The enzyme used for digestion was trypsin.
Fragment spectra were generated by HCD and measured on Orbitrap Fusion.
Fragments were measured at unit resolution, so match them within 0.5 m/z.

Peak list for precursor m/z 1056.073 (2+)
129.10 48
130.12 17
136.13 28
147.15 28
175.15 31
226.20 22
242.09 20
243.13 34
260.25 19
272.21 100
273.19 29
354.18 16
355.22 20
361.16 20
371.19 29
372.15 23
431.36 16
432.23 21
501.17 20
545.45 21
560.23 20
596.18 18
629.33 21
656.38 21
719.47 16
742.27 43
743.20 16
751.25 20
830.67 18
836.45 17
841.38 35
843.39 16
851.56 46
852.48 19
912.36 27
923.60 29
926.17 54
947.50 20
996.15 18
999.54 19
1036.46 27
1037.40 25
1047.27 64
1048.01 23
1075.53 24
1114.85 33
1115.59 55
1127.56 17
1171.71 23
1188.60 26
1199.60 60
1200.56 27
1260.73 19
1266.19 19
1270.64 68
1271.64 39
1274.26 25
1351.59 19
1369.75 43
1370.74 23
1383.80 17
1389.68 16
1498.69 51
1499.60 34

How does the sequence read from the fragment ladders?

From precursor m/z 1056.073 and charge 2+, the neutral mass comes to 2110.131 Da.

With water plus a proton (19.018) as the starting point, the y ladder from the C-terminus reads:
y1 147.15: +128.13 = K/Q
y2 260.25: +113.10 = L/I
y3 361.16: +100.91 = T
y4 432.23: +71.07 = A
y5 545.45: +113.22 = L/I
y7 836.45: +291.00 = possibly K/Q + Y (order not shown)
y8 923.60: +87.15 = S
y9 1036.46: +112.86 = L/I
y10 1199.60: +163.14 = Y
y11 1270.64: +71.04 = A
y12 1369.75: +99.11 = V
y13 1498.69: +128.94 = E
Spacing between the final y ion and MH+: 612.45 = a stretch that the mass alone does not identify

Reading the b ions from the N-terminus, with a proton (1.007) as the start:
b2 243.13: +242.12 = possibly E + L/I, or K/Q + N (order not shown)
b3 371.19: +128.06 = K/Q
b? 742.27: +371.08 = a stretch that the mass alone does not identify
b? 841.38: +99.11 = V
b? 912.36: +70.98 = A
b? 1075.53: +163.17 = Y
b? 1188.60: +113.07 = L/I

Joining the ladders at b 371.19 and y 1498.69: 242.27 = possibly E + L/I, or K/Q + N (order not shown)

These singly charged ions give only part of the sequence: [242.12 Da](K/Q)[242.27 Da]EVAYLS[291.00 Da]LATL(K/Q). Any L could be I.

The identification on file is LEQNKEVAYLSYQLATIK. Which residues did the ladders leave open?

- LE: calculated 242.127, observed 242.12
- NK: calculated 242.138, observed 242.27
- YQ: calculated 291.122, observed 291.00
Peptide mass: 2110.131 Da (calculated).

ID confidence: 0.99
Interpreted peaks: 129.10 y(1)-H2O | 136.13 imm. Y | 147.15 y(1) | 242.09 y(2)-H2O | 243.13 b(2) | 260.25 y(2) | 354.18 b(3)-NH3 | 361.16 y(3) | 371.19 b(3) | 432.23 y(4) | 545.45 y(5) | 596.18 b(5)-NH3 | 656.38 y(6)-NH3 | 742.27 b(6) | 743.20 b(6) iso1 | 836.45 y(7) | 841.38 b(7) | 912.36 b(8) | 923.60 y(8) | 999.54 y(17)²⁺ | 1036.46 y(9) | 1047.27 parent-H2O²⁺ | 1075.53 b(9) | 1188.60 b(10) | 1199.60 y(10) | 1200.56 y(10) iso1 | 1270.64 y(11) | 1271.64 y(11) iso1 | 1369.75 y(12) | 1370.74 y(12) iso1 | 1498.69 y(13) | 1499.60 y(13) iso1